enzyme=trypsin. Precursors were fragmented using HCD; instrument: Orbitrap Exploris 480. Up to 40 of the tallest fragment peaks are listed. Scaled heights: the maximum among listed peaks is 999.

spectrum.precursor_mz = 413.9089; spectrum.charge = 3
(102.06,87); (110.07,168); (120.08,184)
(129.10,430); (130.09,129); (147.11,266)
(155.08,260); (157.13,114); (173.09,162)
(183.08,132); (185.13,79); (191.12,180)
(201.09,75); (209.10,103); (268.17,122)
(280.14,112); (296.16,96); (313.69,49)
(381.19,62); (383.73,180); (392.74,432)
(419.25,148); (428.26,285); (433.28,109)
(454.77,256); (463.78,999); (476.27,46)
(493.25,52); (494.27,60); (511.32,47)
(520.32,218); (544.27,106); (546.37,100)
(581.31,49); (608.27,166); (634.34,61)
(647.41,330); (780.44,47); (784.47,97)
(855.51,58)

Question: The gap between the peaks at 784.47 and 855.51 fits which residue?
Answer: That is a gap of 71.04, so it matches alanine (A) (residue mass 71.04).

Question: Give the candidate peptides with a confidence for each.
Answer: EAIAAHTLSAKK (very strong)

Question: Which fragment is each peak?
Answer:
- 102.06: a1
- 110.07: H immonium
- 129.10: y1-18
- 130.09: y1-17
- 147.11: y1
- 157.13: int AI-28
- 173.09: a2
- 183.08: b2-18
- 185.13: int AI
- 201.09: b2
- 209.10: int AH
- 280.14: int AAH
- 296.16: b3-18
- 381.19: int AAHT
- 383.73: y7-18^2
- 392.74: y7^2
- 419.25: y8-18^2
- 428.26: y8^2
- 433.28: y4
- 454.77: y9-18^2
- 463.78: y9^2
- 511.32: y10-18^2
- 520.32: y10^2
- 546.37: y5
- 647.41: y6
- 784.47: y7
- 855.51: y8